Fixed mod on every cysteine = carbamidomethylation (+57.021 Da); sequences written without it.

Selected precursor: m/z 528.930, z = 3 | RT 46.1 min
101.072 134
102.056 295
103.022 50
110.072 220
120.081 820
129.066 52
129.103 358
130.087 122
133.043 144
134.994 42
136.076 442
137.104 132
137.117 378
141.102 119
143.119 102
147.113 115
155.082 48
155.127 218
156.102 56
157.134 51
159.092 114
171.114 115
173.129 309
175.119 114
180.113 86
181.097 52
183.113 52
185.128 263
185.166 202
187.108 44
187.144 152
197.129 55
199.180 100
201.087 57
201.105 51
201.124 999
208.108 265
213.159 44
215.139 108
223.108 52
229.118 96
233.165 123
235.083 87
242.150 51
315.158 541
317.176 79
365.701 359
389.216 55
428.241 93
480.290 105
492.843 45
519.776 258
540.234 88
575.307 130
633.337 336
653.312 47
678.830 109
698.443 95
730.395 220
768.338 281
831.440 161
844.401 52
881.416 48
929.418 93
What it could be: {"DIER[+10.0083]EDIEFICK[+8.0142]": 0.99}
Theoretical neutral mass: 1583.7620 Da
Bonds covered: 8 of 11
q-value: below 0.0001
Protein: T-complex protein 1 subunit delta (CCT4, P50991)
Residues: 327-338
Precursor neutral mass: 1583.768 Da
What each peak is: y1 155.127, y2 315.158, y3 428.241, y4 575.307, y10 2+ 678.830, b2 229.118, b5 653.312, b6 768.338, b7 881.416, y1-H2O 137.117, a2 201.124, Imm-E 102.056, Imm-F 120.081, Imm-C(cam) 133.043

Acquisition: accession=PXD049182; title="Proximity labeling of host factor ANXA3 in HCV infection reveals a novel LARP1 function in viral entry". The proteins were cleaved with trypsin. Acquisition details: instrument Q Exactive, fragmentation HCD.